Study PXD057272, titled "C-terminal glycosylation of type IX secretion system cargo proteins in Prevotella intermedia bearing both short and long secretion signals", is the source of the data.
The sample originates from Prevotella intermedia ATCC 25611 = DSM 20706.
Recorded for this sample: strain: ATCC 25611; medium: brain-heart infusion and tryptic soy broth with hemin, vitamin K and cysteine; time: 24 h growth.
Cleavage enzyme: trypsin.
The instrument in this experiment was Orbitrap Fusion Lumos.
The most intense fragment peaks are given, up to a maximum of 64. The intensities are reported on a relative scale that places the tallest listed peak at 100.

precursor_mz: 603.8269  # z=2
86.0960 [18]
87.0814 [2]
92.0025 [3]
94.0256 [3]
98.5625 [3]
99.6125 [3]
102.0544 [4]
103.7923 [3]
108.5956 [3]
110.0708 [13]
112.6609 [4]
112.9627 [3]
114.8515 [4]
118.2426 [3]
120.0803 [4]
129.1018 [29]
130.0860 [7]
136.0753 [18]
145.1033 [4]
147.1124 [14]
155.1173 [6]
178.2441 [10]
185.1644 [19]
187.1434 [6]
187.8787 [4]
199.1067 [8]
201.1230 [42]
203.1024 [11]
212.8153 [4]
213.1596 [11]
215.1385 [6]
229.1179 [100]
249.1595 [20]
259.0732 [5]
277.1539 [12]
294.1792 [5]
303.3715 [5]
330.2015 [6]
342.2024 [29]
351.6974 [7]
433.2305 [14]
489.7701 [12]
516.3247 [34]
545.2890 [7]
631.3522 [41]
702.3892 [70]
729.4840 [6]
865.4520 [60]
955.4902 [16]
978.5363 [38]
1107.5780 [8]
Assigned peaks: {"y1": 147.1124, "y4": 516.3247, "y5": 631.3522, "y6": 702.3892, "y6 2+": 351.6974, "y7": 865.4520, "y7 2+": 433.2305, "y8": 978.5363, "y8 2+": 489.7701, "y9": 1107.5780, "b2": 229.1179, "b3": 342.2024, "y1-H2O": 129.1018, "y1-NH3": 130.0860, "y9-H2O 2+": 545.2890, "a2": 201.1230, "internal LY-CO": 249.1595, "internal LY": 277.1539, "imm. L/I": 86.0960, "imm. E": 102.0544, "imm. Y": 136.0753}
Best hit: VELYADNVRK
Posterior probability: 0.99
Modifications: none | Precursor mass error: -1.0 ppm | Cleavages seen: 7 of 9 | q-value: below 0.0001 | Neutral mass: 1205.639 Da | Order taken from the database: N7-R9